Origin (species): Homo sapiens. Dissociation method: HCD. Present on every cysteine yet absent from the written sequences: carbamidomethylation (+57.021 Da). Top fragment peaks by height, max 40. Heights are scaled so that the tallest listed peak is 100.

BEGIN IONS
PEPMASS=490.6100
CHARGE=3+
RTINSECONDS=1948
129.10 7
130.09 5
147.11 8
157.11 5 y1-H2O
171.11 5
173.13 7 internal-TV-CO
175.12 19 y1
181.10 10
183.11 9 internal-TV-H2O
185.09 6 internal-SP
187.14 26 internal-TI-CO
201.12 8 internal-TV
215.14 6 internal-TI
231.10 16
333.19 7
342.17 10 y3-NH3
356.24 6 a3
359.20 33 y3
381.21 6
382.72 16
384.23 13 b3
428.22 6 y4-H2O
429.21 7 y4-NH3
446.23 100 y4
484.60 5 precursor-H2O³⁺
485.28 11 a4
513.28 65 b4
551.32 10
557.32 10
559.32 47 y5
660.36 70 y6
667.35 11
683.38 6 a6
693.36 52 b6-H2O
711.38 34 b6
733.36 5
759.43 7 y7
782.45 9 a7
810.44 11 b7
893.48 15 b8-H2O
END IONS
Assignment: RQVEPTVTISPSR
Confidence in the match: very likely
PTMs: none | Molecular formula: C62H108N20O21 | Error: +5.7 ppm | Explained intensity: 84% | Bond coverage: 8 of 12 | Protein match: HLA class II histocompatibility antigen, DQ beta 2 chain (HLA-DQB2, P05538) | Taxon: Homo sapiens | Measured neutral mass: 1468.808 Da